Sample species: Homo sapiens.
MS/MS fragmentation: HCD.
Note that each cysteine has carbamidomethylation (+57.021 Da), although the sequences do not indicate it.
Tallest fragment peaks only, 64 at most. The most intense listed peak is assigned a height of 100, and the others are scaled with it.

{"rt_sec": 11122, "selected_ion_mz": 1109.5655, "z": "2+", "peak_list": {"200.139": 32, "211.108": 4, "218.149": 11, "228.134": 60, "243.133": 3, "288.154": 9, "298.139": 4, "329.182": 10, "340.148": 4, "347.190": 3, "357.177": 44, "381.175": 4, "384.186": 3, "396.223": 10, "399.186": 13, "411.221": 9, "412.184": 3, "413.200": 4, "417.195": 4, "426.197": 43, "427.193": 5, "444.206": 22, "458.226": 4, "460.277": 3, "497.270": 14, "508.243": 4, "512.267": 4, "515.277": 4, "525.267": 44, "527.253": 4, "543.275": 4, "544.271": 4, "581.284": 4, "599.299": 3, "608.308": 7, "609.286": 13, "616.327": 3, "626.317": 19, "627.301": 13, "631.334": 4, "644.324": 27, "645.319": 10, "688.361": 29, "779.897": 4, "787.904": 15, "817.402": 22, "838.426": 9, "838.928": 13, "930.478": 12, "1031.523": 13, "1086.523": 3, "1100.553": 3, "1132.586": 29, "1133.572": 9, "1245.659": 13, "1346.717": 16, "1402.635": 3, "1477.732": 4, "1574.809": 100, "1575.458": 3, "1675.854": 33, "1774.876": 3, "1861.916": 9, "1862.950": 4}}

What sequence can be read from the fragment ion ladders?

The neutral mass calculated from the precursor m/z 1109.5655 and charge 2+ is 2217.116 Da.

The y series is read from the C-terminus and starts from water plus a proton (19.018):
y2 218.149: +199.131 = a gap that could be A + K
y3 347.190: +129.041 = E
y4 460.277: +113.087 = L/I
y6 631.334: +171.057 = a gap that could be G + N
y7 688.361: +57.027 = G
y8 817.402: +129.041 = E
y9 930.478: +113.076 = L/I
y10 1031.523: +101.045 = T
y11 1132.586: +101.063 = T
y12 1245.659: +113.073 = L/I
y13 1346.717: +101.058 = T
y15 1574.809: +228.092 = a gap that could be D + L/I, or E + V, or M + P, or N + N
y16 1675.854: +101.045 = T
Beyond the last y ion, up to the whole peptide (MH+): 542.27 = a stretch that the mass alone does not identify

b series, reading in from the N-terminus, initial value a proton (1.007):
b2 228.134: +227.127 = a gap that could be A + R, or L/I + N, or Q + V
b3 357.177: +129.043 = E
b4 444.206: +87.029 = S
b5 543.275: +99.069 = V
b6 644.324: +101.049 = T

Together the steps give <227.127>ESVT<228.092>TLTTLEG<171.057>LE<199.131>, with each open stretch written as its mass. Read L as L or I.

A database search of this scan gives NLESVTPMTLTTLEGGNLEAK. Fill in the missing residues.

227.127 = NL (calculated 227.127)
228.092 = PM (calculated 228.093)
171.057 = GN (calculated 171.064)
199.131 = AK (calculated 199.132)
Whole peptide: calculated 2217.120 Da, measured 2217.116.

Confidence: 0.99
Peak annotations: 1574.81 is y(15), 228.13 is b(2), 525.27 is b(5)-H2O, 357.18 is b(3), 426.20 is b(4)-H2O, 1675.85 is y(16), 200.14 is a(2), 688.36 is y(7), 1132.59 is y(11), 644.32 is b(6), 817.40 is y(8), 444.21 is b(4), 626.32 is b(6)-H2O, 1346.72 is y(13), 787.90 is y(15)++, 1245.66 is y(12), 627.30 is b(6)-NH3, 1031.52 is y(10), 838.93 is y(16)++ M+1, 930.48 is y(9), 218.15 is y(2), 329.18 is a(3), 288.15 is internal SVT, 838.43 is y(16)++, 211.11 is b(2)-NH3, 340.15 is b(3)-NH3, 417.20 is internal ESVT, 631.33 is y(6), 543.28 is b(5), 1477.73 is y(14), 515.28 is a(5), 243.13 is internal LE, 460.28 is y(4), 616.33 is a(6), 1100.55 is precursor-H2O++, 347.19 is y(3)